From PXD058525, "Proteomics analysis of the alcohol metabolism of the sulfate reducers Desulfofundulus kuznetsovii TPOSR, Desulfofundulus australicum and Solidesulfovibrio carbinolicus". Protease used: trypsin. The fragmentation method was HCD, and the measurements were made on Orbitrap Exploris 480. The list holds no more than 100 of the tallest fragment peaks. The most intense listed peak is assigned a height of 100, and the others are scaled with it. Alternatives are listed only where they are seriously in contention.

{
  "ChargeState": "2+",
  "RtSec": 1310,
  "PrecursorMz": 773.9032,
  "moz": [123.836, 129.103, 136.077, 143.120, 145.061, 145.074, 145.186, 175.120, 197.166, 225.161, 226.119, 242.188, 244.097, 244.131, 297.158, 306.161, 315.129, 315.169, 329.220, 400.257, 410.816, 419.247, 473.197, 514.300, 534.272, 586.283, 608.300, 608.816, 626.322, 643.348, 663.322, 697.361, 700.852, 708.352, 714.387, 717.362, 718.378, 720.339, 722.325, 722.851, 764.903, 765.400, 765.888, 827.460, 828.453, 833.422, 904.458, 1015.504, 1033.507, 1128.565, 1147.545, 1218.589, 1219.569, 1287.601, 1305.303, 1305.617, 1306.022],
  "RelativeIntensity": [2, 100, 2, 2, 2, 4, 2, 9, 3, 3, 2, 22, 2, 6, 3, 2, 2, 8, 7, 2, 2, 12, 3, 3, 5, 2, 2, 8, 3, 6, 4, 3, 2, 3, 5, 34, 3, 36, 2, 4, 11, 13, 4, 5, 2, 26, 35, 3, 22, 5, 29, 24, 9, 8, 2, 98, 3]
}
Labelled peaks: y1 (175.120), b2-NH3 (225.161), b2 (242.188), y2 (306.161), int ANE (315.129), b3 (329.220), b4 (400.257), y3 (419.247), b5 (514.300), y4 (534.272), b6-NH3 (626.322), b6 (643.348), y5 (663.322), b7-NH3 (697.361), y13-H2O++ (708.352), b7 (714.387), y13++ (717.362), y6 (720.339), precursor-H2O++ (764.903), precursor-NH3++ (765.400), b8 (827.460), y7 (833.422), y8 (904.458), y9-H2O (1015.504), y9 (1033.507), b11 (1128.565), y10 (1147.545), y11 (1218.589), y12-H2O (1287.601), y12 (1305.617)
Ranking:
1. LKSANEALGEDLMR - very high, 99%
Formula: C64H111N19O23S | Precursor error: +6.3 ppm | Explained intensity: 70% | Source protein: Uncharacterized protein (C3Y92_10690, A0A4P6HKB6) | Residues: 147-160 | Observed mass: 1545.792 Da